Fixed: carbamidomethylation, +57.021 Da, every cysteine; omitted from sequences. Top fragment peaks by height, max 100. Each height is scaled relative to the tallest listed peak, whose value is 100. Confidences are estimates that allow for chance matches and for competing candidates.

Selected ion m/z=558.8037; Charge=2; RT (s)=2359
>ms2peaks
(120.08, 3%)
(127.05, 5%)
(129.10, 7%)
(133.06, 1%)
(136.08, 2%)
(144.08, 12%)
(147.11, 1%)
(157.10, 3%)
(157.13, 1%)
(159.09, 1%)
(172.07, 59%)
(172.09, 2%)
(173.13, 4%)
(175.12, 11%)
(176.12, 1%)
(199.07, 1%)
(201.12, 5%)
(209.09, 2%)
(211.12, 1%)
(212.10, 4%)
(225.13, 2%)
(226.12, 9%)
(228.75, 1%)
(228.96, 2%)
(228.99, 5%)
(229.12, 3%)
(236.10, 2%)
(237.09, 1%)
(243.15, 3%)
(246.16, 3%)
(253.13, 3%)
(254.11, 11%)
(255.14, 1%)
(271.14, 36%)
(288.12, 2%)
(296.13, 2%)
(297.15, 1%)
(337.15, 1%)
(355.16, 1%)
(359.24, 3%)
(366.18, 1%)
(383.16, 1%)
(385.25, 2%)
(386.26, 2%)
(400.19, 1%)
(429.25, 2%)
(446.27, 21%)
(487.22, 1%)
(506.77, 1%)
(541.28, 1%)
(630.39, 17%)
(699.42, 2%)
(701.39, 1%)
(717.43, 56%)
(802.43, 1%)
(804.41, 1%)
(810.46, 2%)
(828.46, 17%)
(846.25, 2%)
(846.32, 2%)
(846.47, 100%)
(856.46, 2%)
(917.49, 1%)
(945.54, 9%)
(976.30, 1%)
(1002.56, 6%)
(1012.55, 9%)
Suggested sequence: NGVESAISLAR
Match probability: 0.99
Alternative assignments: none
Elemental formula: C46H81N15O17; Order taken from the database: A6-I7
Fragment annotation:
129.10,int. GV-CO
144.08,a2
157.10,int. GV
172.07,b2
173.13,int. IS-CO
175.12,y1
201.12,int. IS
243.15,a3
246.16,y2
253.13,b3-H2O
254.11,b3-NH3
271.14,b3
288.12,int. ESA
359.24,y3
383.16,b4-NH3
385.25,int. AISL
400.19,b4
429.25,y4-NH3
446.27,y4
630.39,y6
699.42,y7-H2O
717.43,y7
828.46,y8-H2O
846.47,y8
945.54,y9
1002.56,y10

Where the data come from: The sample: organism: Metallosphaera javensis; material: whole cells; treatment: none (host monoculture). Digestion of the proteins employed trypsin. Acquired on Orbitrap Exploris 480 with HCD.